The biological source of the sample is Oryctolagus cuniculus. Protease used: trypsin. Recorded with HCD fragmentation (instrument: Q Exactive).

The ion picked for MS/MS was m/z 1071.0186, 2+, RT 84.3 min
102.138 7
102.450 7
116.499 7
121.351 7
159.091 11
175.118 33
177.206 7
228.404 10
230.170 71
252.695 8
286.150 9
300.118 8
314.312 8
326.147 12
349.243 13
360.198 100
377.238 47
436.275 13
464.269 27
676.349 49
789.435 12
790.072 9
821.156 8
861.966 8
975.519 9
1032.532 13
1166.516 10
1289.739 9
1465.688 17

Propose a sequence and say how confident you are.
1) [TMT6plex]-FSPDLWGVSVC[Methylthio]TVDGQR - near certain, 99%

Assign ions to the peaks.
175.118: y1 +R, 360.198: y3 +GQ, 1465.688: y13, 377.238: b1 +[TMT6plex]-F, 464.269: b2 +S, 676.349: b4 +PD, 789.435: b5 +L, 975.519: b6 +W, 1032.532: b7 +G, 286.150: y2-NH3, 349.243: a1, 436.275: a2, 300.118: SPD internal, 159.091: W immonium, 230.170: cleaved tag

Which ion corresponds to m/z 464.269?
m/z 464.269 is b2: the first 2 residues (FS), charge 1+.

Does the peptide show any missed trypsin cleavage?
Count: 0.

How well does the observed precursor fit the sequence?
With a calculated m/z of 1071.0215, the error comes to -2.7 ppm.